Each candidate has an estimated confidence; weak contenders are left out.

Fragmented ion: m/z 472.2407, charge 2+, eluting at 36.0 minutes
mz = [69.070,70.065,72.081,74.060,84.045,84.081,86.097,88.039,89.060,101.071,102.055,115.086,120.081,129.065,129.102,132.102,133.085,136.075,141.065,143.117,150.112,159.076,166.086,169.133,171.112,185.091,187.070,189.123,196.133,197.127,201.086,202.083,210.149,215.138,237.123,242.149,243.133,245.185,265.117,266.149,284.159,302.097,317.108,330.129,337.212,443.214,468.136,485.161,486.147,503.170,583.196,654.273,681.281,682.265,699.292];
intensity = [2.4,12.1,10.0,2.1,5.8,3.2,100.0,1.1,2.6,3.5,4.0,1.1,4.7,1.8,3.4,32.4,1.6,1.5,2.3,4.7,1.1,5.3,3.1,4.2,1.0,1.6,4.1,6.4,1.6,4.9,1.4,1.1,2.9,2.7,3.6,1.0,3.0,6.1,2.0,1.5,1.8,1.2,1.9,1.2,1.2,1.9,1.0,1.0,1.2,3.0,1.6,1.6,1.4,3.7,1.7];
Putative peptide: GEDNSPVIL
Confidence: 99%
Theoretical neutral mass: 942.4658 Da | Share of listed intensity explained: 75% | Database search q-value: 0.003 | Source protein: DNA polymerase iota (POLI, Q9UNA4) | Protein positions: 312-320 | Protein's organism: Homo sapiens | Neutral mass: 942.467 Da
Annotation: {"132.102": "y1", "245.185": "y2", "187.070": "b2", "302.097": "b3", "503.170": "b5", "699.292": "b7", "485.161": "b5-H2O", "486.147": "b5-NH3", "583.196": "b6-NH3", "681.281": "b7-H2O", "682.265": "b7-NH3", "159.076": "a2", "169.133": "PV-CO internal", "185.091": "SP internal", "197.127": "PV internal", "202.083": "NS internal", "266.149": "SPV-H2O internal", "284.159": "SPV internal", "317.108": "DNS internal", "70.065": "imm(P)", "72.081": "imm(V)", "84.045": "imm(E-H2O)", "86.097": "imm(L/I)", "88.039": "imm(D)", "102.055": "imm(E)"}

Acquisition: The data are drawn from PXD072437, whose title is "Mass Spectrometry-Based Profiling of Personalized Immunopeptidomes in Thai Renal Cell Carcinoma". The biological source of the sample is Homo sapiens. Immunopeptidomes of renal cell carcinoma tumours from 13 patients were profiled to find tumour-specific HLA class I ligands and neoantigens. Patient exome sequencing gave personalised protein databases. Peptides were identified by database search and de novo sequencing, and each tumour's peptides were fractionated and run as a fraction series. Tissue pulverised and lysed; HLA class I complexes immunopurified with W6/32 antibody on Protein G; peptides eluted in 10% acetic acid; offline RP-HPLC into 11 pooled fractions; nano LC-MS/MS on Q Exactive, label-free. Note that the peptides were measured with no protease digestion. What were the spectra measured on? Q Exactive HF.